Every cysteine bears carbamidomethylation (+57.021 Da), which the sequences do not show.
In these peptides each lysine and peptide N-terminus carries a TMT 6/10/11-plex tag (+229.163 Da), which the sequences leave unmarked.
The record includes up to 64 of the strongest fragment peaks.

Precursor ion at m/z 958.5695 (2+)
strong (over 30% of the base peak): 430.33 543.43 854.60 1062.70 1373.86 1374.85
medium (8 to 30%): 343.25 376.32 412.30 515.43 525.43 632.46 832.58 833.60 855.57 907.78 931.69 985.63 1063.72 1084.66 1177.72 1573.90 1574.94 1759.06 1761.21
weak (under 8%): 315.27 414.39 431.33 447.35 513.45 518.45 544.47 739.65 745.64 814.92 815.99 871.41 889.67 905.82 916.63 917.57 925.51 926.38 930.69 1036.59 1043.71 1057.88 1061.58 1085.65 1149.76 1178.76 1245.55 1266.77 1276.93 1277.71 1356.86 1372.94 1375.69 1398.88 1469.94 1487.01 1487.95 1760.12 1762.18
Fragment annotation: y1 +K = 376.32, y2 +A = 447.35, y3 +A = 518.45, y4 +N = 632.46, y5 +I = 745.64, y6 +S = 832.58, y7 +V = 931.69, y8 +M = 1062.70, y9 +D = 1177.72, y11 +PV = 1373.86, y12 +I = 1487.01, y13 +S = 1573.90, b1 +I = 343.25, b2 +S = 430.33, b3 +I = 543.43, b5 +PV = 739.65, b6 +D = 854.60, b7 +M = 985.63, b8 +V = 1084.66, b11 +SIN = 1398.88, y11-NH3 = 1356.86, b2-H2O = 412.30, b3-H2O = 525.43, b10-H2O = 1266.77, a1 = 315.27, a3 = 515.43, b2 isotope = 431.33, b3 isotope = 544.47, y6 isotope = 833.60, b6 isotope = 855.57, y8 isotope = 1063.72, b8 isotope = 1085.65, y9 isotope = 1178.76, y11 isotope = 1374.85, y12 isotope = 1487.95, y13 isotope = 1574.94
ID: ISIPVDMVSINAAK
Estimated confidence: 0.99
PTMs: only the fixed ones | Precursor error: +1.4 ppm | Cleavages seen: 12 of 13 | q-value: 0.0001 | From protein: Nebulin (Neb, A0A571BF58) | Measured neutral mass: 1915.124 Da | Order not fixed by the main ion series: P4-V5

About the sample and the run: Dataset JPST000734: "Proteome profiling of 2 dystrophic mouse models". The sample comes from Mus musculus. Sample details: strain: C57BL/6 background; material: tibialis anterior muscle; health: mixed: healthy and Duchenne muscular dystrophy models; time: 80 weeks of age; multiplexed genotypes: wild type, mdx, mdx52 (3 mice each). Protease for the digest: trypsin. MS instrument: Q Exactive | fragmentation: CID. Low-resolution MS/MS; allow 0.5 m/z on fragment masses.